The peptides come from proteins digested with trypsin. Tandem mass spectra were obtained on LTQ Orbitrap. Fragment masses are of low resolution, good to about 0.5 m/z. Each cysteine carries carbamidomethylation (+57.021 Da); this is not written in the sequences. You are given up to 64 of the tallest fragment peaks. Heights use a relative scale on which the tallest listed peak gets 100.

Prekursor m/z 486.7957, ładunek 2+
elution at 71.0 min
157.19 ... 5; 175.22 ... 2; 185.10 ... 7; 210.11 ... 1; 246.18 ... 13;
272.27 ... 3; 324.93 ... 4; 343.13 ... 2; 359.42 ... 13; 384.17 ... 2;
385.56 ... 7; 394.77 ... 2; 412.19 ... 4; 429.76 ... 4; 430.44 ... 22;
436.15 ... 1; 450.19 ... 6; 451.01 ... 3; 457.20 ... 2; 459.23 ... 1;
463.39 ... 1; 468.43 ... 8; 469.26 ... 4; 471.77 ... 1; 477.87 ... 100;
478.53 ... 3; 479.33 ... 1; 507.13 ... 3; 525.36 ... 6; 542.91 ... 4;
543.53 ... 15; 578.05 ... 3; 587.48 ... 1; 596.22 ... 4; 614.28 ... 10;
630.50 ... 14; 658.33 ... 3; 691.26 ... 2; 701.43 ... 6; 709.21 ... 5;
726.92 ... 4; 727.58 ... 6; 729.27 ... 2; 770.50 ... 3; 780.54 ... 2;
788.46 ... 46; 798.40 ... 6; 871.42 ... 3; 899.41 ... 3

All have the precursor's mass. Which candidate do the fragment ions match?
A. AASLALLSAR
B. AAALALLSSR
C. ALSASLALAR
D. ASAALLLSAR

Candidate C, ALSASLALAR.

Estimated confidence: 0.99
Peak identities: y1+ 175.22, y2+ 246.18, y3+ 359.42, y6+ 630.50, y7+ 701.43, y8+ 788.46, y8++ 394.77, b2+ 185.10, b4+ 343.13, b7+ 614.28, b8+ 727.58, b9+ 798.40, b7-H2O+ 596.22, b9-H2O+ 780.54, y4+ or b5+ 430.44, y5+ or b6+ 543.53, prec-H2O++ 477.87